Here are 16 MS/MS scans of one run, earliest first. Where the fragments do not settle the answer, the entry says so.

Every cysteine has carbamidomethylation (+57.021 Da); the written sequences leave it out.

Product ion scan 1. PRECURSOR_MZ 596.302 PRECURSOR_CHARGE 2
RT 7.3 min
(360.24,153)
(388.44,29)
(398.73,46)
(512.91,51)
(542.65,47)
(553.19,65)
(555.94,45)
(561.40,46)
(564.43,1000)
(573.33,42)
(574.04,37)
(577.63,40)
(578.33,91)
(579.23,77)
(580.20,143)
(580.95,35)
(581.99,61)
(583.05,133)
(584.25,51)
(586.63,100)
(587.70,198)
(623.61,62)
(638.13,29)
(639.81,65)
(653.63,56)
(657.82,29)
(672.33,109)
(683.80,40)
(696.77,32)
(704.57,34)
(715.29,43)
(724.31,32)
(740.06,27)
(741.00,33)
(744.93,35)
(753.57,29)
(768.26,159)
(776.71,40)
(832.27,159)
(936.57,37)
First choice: VRVM(ox)TNDQGR
Confidence in the match: uncertain, 60%
Fragment annotation: 360.24 [y3], 672.33 [y6-H2O], 832.27 [b7], 936.57 [y8]

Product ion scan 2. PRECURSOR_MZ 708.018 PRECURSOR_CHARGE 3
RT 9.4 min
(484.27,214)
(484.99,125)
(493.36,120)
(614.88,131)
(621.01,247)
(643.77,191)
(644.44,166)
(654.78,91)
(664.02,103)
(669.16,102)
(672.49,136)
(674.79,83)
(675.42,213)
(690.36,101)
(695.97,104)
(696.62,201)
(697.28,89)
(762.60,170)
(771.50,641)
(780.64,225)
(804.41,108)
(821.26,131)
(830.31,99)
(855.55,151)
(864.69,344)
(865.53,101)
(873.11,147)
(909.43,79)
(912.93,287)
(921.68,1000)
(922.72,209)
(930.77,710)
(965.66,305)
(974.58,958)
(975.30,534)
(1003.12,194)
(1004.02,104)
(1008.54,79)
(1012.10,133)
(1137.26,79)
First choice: VYNSVSENEDASRRPKDR
Confidence in the match: secure, 99%
Formula: C86H140N30O33 | Theoretical neutral mass: 2121.0199 Da
Fragment annotation: 493.36 [y8^2], 672.49 [y11^2], 771.50 [y13-H2O^2], 780.64 [y13^2], 804.41 [b14^2], 830.31 [y14^2], 921.68 [y16-H2O^2], 930.77 [y16^2], 965.66 [b17-H2O^2], 974.58 [b17^2], 1012.10 [y17^2], 1137.26 [b10]

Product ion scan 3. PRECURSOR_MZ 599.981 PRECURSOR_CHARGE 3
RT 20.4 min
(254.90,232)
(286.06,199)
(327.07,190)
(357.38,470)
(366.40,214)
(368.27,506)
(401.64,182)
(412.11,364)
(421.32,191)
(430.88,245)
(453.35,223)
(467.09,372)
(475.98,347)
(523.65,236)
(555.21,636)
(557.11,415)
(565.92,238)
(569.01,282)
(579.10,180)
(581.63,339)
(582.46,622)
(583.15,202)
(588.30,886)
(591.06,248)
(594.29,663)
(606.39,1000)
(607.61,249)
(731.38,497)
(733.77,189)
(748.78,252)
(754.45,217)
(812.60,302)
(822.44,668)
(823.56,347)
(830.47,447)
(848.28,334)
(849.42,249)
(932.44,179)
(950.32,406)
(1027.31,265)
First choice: ETFRQSVQSEGKFVR
Confidence in the match: secure, 99%
Formula: C78H124N24O25 | Theoretical neutral mass: 1796.9169 Da
Fragment annotation: 368.27 [y6^2], 412.11 [y7^2], 421.32 [y3], 475.98 [y8^2], 557.11 [y14^3], 569.01 [y10^2], 594.29 [precursor-H2O^3], 606.39 [y5], 812.60 [b14^2], 822.44 [y7], 823.56 [y7 isotope], 848.28 [b7], 932.44 [y8-H2O], 950.32 [y8]

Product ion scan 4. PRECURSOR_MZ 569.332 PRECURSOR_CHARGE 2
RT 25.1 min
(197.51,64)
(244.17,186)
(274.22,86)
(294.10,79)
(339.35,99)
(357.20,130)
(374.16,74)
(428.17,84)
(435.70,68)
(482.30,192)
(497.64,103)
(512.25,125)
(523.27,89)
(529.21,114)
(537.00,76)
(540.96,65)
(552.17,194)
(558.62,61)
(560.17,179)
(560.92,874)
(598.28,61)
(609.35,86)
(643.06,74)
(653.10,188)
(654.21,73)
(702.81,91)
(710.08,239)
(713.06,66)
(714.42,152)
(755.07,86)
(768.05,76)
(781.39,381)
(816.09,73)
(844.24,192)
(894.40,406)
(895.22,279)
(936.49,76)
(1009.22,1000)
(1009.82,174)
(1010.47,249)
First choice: KDIATTTLFK
Confidence in the match: secure, 99%
Formula: C52H88N12O16 | Theoretical neutral mass: 1136.6441 Da
Fragment annotation: 244.17 [b2], 294.10 [y2], 357.20 [b3], 428.17 [b4], 512.25 [b5-NH3], 529.21 [b5], 560.17 [precursor-H2O^2], 609.35 [y5], 714.42 [b7-NH3], 781.39 [y7], 844.24 [b8], 894.40 [y8], 895.22 [y8 isotope], 1009.22 [y9]

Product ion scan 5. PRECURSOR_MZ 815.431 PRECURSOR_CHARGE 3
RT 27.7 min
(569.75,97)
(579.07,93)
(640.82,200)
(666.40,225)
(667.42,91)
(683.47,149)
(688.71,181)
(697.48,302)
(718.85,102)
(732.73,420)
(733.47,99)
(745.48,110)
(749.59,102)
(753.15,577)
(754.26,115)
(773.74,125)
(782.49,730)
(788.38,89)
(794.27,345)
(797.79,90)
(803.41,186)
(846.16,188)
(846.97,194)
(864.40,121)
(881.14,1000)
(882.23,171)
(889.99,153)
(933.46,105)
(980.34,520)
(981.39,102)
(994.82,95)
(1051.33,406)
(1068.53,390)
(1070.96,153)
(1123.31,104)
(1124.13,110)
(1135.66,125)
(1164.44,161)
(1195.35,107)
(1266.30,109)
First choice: VVEKWKGQLPDIAVQSSQM(ox)ER
Confidence in the match: secure, 99%
Formula: C106H174N30O34S | Theoretical neutral mass: 2443.2529 Da
Fragment annotation: 579.07 [y4], 688.71 [y12^2], 697.48 [b12^2], 732.73 [b13^2], 745.48 [y13^2], 749.59 [y19^3], 753.15 [y6], 754.26 [y6 isotope], 782.49 [b14^2], 846.97 [b15^2], 881.14 [y7], 882.23 [y7 isotope], 889.99 [b16^2], 933.46 [b17^2], 980.34 [y8], 981.39 [y8 isotope], 994.82 [y17^2], 1051.33 [y9], 1068.53 [b9], 1070.96 [b19^2], 1135.66 [b20^2], 1164.44 [y10]

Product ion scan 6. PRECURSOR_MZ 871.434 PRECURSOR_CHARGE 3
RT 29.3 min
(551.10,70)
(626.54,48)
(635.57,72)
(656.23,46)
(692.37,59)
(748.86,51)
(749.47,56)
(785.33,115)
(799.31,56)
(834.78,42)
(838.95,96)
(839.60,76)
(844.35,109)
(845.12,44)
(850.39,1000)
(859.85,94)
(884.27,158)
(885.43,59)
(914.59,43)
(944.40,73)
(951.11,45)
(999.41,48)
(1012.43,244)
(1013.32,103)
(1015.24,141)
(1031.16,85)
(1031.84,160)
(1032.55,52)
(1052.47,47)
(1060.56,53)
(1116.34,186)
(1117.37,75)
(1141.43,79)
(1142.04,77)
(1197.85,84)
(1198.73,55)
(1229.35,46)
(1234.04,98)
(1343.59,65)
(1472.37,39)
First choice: ALGREEEVQKENLTAMM(ox)DGYIAK
Confidence in the match: uncertain, 60%
Other possibilities: ALGREEEVQKENLTAM(ox)MDGYIAK, outside chance, 35%
The site of the modification is ambiguous.
Fragment annotation (first sequence): 551.10 [y5], 635.57 [b11^2], 656.23 [b6], 692.37 [b12^2], 748.86 [b13^2], 785.33 [b7], 834.78 [b15^2], 884.27 [b8], 885.43 [b8 isotope], 914.59 [y16^2], 944.40 [y8], 1012.43 [b9], 1013.32 [b9 isotope], 1015.24 [y9], 1031.84 [b18^2], 1116.34 [y10], 1117.37 [y10 isotope], 1141.43 [b20^2], 1197.85 [b21^2], 1229.35 [y11], 1234.04 [b22^2], 1343.59 [y12], 1472.37 [y13]

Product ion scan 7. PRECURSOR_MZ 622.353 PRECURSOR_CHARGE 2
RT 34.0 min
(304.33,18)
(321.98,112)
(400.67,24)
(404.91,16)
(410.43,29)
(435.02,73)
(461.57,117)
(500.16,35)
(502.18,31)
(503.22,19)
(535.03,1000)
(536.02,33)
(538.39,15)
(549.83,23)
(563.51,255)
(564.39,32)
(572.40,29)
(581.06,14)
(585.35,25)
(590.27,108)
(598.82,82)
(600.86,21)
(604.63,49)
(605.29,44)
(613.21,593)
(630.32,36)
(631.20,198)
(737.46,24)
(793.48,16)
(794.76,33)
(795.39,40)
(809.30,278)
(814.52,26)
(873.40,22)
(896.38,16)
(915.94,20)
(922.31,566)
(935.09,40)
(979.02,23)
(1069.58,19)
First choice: RPM(ox)IVPVIM(ox)GV
Confidence in the match: secure, 99%
Formula: C55H98N14O14S2 | Theoretical neutral mass: 1242.6828 Da
Fragment annotation: 321.98 [y3], 435.02 [y4], 461.57 [b8^2], 535.03 [b9^2], 631.20 [y6], 809.30 [b7], 922.31 [b8]

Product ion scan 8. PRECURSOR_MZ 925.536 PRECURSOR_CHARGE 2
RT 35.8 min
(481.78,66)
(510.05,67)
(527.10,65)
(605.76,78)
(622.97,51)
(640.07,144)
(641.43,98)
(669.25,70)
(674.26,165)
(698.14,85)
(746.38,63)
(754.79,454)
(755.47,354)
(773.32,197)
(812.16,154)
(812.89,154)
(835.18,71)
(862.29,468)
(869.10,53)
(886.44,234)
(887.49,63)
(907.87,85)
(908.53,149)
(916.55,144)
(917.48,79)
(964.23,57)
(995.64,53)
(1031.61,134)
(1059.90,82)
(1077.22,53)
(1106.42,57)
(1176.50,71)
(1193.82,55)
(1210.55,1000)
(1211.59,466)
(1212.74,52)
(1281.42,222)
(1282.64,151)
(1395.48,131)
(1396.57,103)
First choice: LLDLNAPNIIVQNEKR
Confidence in the match: secure, 99%
Formula: C81H140N24O25 | Theoretical neutral mass: 1849.0421 Da
Fragment annotation: 605.76 [y10^2], 640.07 [b6], 641.43 [y11^2], 674.26 [y5], 698.14 [y12^2], 754.79 [y13^2], 773.32 [y6], 812.89 [y14^2], 886.44 [y7], 887.49 [y7 isotope], 916.55 [precursor-H2O^2], 964.23 [b9], 1176.50 [b11], 1210.55 [y10], 1211.59 [y10 isotope], 1281.42 [y11], 1395.48 [y12], 1396.57 [y12 isotope]

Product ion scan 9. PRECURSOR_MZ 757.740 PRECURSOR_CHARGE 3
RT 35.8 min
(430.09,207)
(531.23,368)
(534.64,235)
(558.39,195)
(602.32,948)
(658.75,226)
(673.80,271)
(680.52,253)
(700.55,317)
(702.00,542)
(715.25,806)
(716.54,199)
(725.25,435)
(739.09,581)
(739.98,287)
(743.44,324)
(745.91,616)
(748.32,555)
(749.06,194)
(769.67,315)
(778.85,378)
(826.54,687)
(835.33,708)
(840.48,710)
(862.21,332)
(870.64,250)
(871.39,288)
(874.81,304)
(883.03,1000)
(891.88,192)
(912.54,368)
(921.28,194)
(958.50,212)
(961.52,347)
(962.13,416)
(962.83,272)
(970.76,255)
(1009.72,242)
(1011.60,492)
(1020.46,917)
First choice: GKAGNLVQESVTENEIATVVGR
Confidence in the match: probable, 90%
Formula: C95H163N29O35 | Theoretical neutral mass: 2270.1866 Da
Fragment annotation: 430.09 [y4], 531.23 [y5], 602.32 [y6], 715.25 [y7], 778.85 [b15^2], 835.33 [b16^2], 871.39 [b17^2], 921.28 [b18^2], 958.50 [y9], 1020.46 [b20^2]

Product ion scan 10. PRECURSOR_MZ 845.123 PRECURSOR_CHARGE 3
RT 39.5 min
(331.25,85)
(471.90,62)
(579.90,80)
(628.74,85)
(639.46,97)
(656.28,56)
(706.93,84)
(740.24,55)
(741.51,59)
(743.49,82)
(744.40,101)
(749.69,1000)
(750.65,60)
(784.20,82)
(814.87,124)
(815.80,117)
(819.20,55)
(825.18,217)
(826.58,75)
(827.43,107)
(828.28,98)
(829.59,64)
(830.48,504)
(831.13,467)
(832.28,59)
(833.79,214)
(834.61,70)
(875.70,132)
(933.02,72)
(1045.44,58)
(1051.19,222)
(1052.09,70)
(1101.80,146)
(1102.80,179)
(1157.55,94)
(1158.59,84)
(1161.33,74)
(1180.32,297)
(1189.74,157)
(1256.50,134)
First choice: TGEKPRDFLIVVCNFTPVERR
Confidence in the match: probable, 90%
Formula: C112H181N33O32S | Theoretical neutral mass: 2532.3271 Da
Fragment annotation: 331.25 [y2], 628.74 [b11^2], 639.46 [y10^2], 656.28 [y5], 706.93 [y17^3], 740.24 [y6-NH3], 784.20 [b7], 875.70 [y14^2], 933.02 [y15^2], 1101.80 [b19^2], 1157.55 [b10], 1158.59 [b10 isotope], 1161.33 [y9-NH3], 1180.32 [b20^2], 1256.50 [b11]

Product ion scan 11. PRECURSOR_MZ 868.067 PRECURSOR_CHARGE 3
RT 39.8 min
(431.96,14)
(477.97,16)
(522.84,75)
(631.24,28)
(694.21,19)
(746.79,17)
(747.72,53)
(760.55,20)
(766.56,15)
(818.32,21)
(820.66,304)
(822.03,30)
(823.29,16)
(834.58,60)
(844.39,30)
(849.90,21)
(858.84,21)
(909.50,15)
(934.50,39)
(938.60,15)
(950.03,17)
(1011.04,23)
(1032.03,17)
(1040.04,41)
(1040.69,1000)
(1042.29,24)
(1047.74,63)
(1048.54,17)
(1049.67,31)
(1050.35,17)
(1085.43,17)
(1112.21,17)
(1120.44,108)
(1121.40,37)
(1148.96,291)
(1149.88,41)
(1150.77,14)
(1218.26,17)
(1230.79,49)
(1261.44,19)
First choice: AAYGCPDEAFCVPAEVTARFNEK
Confidence in the match: probable, 90%
Formula: C113H168N30O37S2 | Theoretical neutral mass: 2601.1628 Da
Fragment annotation: 631.24 [y11^2], 820.66 [y21^3], 834.58 [y14^2], 934.50 [y16^2], 1040.69 [y18^2], 1120.44 [y19^2], 1148.96 [y20^2], 1230.79 [y21^2]

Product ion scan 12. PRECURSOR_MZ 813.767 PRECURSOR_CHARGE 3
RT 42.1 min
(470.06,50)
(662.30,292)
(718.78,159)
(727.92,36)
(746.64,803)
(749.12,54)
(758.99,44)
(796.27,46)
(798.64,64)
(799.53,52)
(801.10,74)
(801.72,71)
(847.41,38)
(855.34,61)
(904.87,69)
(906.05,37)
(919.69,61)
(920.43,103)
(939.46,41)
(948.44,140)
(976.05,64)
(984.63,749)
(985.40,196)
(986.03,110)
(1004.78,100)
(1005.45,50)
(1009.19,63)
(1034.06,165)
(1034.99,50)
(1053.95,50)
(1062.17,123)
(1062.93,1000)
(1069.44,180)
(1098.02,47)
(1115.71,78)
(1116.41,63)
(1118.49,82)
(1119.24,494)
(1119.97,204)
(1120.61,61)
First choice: DSVELSDGTVIPTHTLIWTAGVK
Confidence in the match: probable, 90%
Formula: C109H175N27O36 | Theoretical neutral mass: 2438.2693 Da
Fragment annotation: 746.64 [b7], 1005.45 [y19^2], 1069.44 [b20^2], 1098.02 [b21^2], 1119.24 [y21^2]

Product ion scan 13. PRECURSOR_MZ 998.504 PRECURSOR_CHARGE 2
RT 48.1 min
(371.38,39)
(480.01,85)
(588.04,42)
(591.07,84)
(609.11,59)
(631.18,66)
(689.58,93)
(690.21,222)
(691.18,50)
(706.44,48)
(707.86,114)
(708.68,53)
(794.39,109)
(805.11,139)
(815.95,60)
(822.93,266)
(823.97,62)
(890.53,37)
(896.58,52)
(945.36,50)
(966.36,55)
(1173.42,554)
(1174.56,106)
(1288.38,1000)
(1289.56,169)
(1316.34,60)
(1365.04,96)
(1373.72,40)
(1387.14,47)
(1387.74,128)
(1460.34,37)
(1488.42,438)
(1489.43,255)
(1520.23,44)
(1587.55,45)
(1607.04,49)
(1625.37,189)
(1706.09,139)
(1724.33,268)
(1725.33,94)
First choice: GFGFVTVDPNESDLFVPR
Confidence in the match: secure, 99%
Formula: C92H134N22O28 | Theoretical neutral mass: 1994.9738 Da
Fragment annotation: 480.01 [a5], 591.07 [b6-H2O], 609.11 [b6], 631.18 [y5], 690.21 [b7-H2O], 691.18 [b7-H2O isotope], 794.39 [y14^2], 805.11 [b8-H2O], 822.93 [b8], 823.97 [b8 isotope], 896.58 [y16^2], 945.36 [y8-NH3], 1173.42 [y10], 1174.56 [y10 isotope], 1288.38 [y11], 1289.56 [y11 isotope], 1387.74 [y12], 1460.34 [b14-H2O], 1488.42 [y13], 1489.43 [y13 isotope], 1587.55 [y14], 1625.37 [b15], 1724.33 [b16], 1725.33 [b16 isotope]

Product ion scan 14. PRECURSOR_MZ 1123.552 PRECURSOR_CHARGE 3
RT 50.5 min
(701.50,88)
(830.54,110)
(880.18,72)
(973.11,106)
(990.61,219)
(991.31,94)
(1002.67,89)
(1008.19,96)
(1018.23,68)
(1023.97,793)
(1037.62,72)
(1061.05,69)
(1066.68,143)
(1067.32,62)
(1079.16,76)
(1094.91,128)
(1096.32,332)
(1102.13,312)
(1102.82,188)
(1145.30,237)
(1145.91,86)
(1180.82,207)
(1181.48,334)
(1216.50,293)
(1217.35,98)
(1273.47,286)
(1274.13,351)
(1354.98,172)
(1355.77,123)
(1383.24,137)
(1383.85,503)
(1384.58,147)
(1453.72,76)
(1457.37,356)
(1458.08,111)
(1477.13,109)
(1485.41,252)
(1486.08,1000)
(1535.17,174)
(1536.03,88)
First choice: GLEVGM(ox)GYNAATDEWVNM(ox)IEAGIVDPTKVTR
Confidence in the match: secure, 99%
Formula: C145H230N38O50S2 | Theoretical neutral mass: 3367.6064 Da
Fragment annotation: 701.50 [y6], 830.54 [y15^2], 880.18 [y16^2], 973.11 [y17^2], 1023.97 [y28^3], 1037.62 [y18^2], 1061.05 [y29-H2O^3], 1094.91 [y19^2], 1145.91 [y20^2], 1181.48 [y21^2], 1216.50 [y22^2], 1273.47 [y23^2], 1354.98 [y24^2], 1383.24 [b26^2], 1383.85 [y25^2], 1457.37 [y26^2], 1486.08 [y27^2], 1535.17 [y28^2]

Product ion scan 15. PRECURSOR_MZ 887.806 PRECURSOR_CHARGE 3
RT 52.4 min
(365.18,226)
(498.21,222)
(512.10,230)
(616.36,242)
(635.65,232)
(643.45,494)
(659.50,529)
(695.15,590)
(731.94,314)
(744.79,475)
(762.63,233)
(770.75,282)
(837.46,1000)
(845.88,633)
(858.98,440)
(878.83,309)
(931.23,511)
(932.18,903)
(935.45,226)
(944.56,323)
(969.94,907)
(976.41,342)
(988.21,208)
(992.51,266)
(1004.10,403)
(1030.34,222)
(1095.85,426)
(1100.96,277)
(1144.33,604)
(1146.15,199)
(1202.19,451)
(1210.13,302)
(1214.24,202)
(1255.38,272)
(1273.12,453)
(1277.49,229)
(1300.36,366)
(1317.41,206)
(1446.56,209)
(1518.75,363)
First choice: MEILAELTSTIAAPREELSQYAPK
Confidence in the match: probable, 90%
Formula: C117H193N29O39S | Theoretical neutral mass: 2660.3731 Da
Fragment annotation: 659.50 [y11^2 or y18^3], 695.15 [y12^2], 837.46 [y15^2], 931.23 [y17^2], 935.45 [y8], 988.21 [y18^2], 1144.33 [y21^2], 1317.41 [y11]

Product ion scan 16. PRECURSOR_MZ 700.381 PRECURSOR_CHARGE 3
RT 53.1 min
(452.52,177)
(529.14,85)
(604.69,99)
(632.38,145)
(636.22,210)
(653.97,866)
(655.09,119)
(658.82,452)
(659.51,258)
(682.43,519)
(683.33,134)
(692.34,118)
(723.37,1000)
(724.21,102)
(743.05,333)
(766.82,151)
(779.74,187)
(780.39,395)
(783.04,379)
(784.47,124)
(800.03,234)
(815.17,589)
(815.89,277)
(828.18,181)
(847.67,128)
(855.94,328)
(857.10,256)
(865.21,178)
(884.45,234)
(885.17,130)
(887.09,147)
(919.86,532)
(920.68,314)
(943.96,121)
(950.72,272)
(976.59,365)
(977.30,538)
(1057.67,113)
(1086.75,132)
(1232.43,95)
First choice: EQLVAIEPFEEAEILGAIK
Confidence in the match: probable, 90%
Formula: C96H155N21O31 | Theoretical neutral mass: 2098.1198 Da
Fragment annotation: 653.97 [b6], 655.09 [b6 isotope], 658.82 [y12^2], 723.37 [y13^2], 743.05 [y7 or b13^2], 780.39 [y14^2], 783.04 [b7], 800.03 [b14^2], 815.17 [y15^2], 865.21 [y16^2], 885.17 [b16^2], 977.30 [b18^2]

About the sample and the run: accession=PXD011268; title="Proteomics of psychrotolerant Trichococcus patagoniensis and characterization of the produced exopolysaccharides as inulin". The analysed material came from Trichococcus patagoniensis. Experimental condition: strain: DSM 18806T; material: cells; treatment: growth at 0 °C; extract: French press lysate, in-gel tryptic digest; fraction: gel slice b. The enzyme used for digestion was trypsin. The spectra come from LTQ Orbitrap, and fragmentation was by CID. Low-resolution MS/MS; allow 0.5 m/z on fragment masses.